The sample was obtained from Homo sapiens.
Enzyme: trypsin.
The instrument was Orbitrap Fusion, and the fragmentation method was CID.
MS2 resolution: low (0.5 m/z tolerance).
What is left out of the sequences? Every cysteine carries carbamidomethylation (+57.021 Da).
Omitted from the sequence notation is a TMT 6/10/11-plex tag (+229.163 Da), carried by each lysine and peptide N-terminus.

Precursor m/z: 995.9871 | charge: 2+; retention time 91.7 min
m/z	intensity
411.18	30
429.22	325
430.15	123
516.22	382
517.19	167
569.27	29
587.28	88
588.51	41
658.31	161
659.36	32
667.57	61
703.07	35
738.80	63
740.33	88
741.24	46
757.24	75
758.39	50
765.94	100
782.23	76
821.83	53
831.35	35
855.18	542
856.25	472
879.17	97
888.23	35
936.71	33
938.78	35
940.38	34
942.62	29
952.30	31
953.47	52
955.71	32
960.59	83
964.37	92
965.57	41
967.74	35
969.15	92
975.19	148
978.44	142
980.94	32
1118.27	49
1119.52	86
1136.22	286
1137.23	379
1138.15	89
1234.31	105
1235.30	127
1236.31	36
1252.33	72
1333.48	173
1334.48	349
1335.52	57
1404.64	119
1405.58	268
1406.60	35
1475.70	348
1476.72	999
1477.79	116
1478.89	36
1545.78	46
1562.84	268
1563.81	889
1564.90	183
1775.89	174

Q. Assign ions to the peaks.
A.
mz,ion
429.22,y4
516.22,y5 +S
587.28,y6 +A
658.31,y7 +A
757.24,y8 +V
1136.22,y12
740.33,b4
855.18,b5 +D
952.30,b6 +P
1333.48,b10
1404.64,b11 +A
1475.70,b12 +A
1562.84,b13 +S
411.18,y4-18
569.27,y6-18
1119.52,y12-17
1545.78,b13-17
430.15,y4 13C
517.19,y5 13C
659.36,y7 13C
741.24,b4 13C

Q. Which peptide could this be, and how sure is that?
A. YFEADPPGQVAASPDPT (99%)

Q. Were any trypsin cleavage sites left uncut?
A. No site was missed.

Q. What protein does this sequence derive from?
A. 5-hydroxymethyl-dUMP N-hydrolase (DNPH1, O43598), residues 157 to 173.

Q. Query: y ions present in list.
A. y4, y5, y6, y7, y8 and y12.

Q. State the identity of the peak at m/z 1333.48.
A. The ion observed at m/z 1333.48 is b10. It represents the first 10 residues (YFEADPPGQV), charge 1+.